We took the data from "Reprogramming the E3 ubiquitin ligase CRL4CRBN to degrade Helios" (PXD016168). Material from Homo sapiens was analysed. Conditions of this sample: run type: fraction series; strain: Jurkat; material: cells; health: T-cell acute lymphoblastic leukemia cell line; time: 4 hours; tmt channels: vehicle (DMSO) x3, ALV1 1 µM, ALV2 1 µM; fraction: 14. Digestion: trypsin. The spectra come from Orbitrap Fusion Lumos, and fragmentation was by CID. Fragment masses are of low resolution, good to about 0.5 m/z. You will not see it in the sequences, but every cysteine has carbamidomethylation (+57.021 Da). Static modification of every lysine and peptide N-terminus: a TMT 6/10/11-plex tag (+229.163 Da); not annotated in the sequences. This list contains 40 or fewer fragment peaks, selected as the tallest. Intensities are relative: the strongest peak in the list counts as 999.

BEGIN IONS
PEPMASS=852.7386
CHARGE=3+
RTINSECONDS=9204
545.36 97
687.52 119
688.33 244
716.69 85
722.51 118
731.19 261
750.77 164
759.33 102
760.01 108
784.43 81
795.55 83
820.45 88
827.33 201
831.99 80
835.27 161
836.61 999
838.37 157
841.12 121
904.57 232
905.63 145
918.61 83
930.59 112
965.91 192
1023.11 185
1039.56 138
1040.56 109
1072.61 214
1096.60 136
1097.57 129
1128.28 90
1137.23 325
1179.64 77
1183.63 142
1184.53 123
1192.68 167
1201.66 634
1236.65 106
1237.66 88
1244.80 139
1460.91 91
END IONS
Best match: DSLPFDFQGHSGPPFANVEEH (90%)
Mods: only the fixed ones | Chemical formula: C113[13C]4H163N28[15N]O36 | Theoretical neutral mass: 2555.1920 Da | Intensity explained: 34% | Backbone bonds with an ion: 8 of 20 | From protein: RNA-binding protein 6 (RBM6, P78332) | Residues: 51-71 | Measured neutral mass: 2555.194 Da
Annotated peaks:
mz,ion
545.36,b3
687.52,b10^2
731.19,b11^2
759.33,b12^2
827.33,y15^2 or y7-H2O
904.57,b6
905.63,b6 M+1
965.91,b16^2
1039.56,y9
1040.56,y9 M+1
1096.60,y10
1179.64,b8
1183.63,y11
1184.53,y11 M+1
1236.65,b9
1237.66,b9 M+1
1460.91,b11